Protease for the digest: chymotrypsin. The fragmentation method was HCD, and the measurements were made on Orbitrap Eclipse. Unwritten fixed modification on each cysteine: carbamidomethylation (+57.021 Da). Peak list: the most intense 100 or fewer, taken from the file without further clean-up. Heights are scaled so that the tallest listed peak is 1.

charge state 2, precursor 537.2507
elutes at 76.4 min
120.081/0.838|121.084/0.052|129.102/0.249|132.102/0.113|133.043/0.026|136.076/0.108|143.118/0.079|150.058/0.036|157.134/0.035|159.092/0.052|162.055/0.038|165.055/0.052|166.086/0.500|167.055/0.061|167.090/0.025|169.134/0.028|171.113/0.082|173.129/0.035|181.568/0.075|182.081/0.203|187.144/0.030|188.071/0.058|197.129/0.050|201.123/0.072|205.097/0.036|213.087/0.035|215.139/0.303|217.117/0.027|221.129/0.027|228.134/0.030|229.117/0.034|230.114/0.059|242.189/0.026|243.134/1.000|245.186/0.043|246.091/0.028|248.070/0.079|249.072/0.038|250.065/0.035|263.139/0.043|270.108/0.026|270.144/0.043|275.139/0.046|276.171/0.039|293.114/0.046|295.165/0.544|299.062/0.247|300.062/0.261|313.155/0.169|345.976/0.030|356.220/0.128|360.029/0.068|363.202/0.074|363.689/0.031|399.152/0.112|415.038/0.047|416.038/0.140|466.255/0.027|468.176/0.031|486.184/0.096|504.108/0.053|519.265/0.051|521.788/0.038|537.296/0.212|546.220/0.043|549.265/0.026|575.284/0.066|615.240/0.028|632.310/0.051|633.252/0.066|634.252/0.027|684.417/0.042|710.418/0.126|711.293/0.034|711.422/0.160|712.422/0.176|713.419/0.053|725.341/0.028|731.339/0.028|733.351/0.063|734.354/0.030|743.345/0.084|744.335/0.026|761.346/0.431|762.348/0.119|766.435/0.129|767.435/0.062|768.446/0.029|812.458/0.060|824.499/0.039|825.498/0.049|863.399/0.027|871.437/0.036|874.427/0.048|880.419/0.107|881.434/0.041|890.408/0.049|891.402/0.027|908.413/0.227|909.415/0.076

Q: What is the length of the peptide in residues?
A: Length: 9 residues.

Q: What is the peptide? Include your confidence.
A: KFSPDGEFF
Certainty: very strong

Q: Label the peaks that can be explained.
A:
| m/z | ion |
|---|---|
| 120.081 | imm F |
| 121.084 | imm F isotope |
| 166.086 | y1 |
| 167.090 | y1 isotope |
| 270.108 | int(PDG) |
| 276.171 | b2 |
| 313.155 | y2 |
| 363.202 | b3 |
| 399.152 | int(PDGE) |
| 546.220 | int(PDGEF) |
| 575.284 | b5 |
| 632.310 | b6 |
| 711.293 | y6 |
| 733.351 | a7 |
| 734.354 | a7 isotope |
| 761.346 | b7 |
| 762.348 | b7 isotope |
| 880.419 | a8 |
| 890.408 | b8-H2O |
| 908.413 | b8 |
| 909.415 | b8 isotope |

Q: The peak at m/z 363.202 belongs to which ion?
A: m/z 363.202: b3, the first 3 residues (KFS), charge 1+.

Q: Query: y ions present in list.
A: y1, y2 and y6.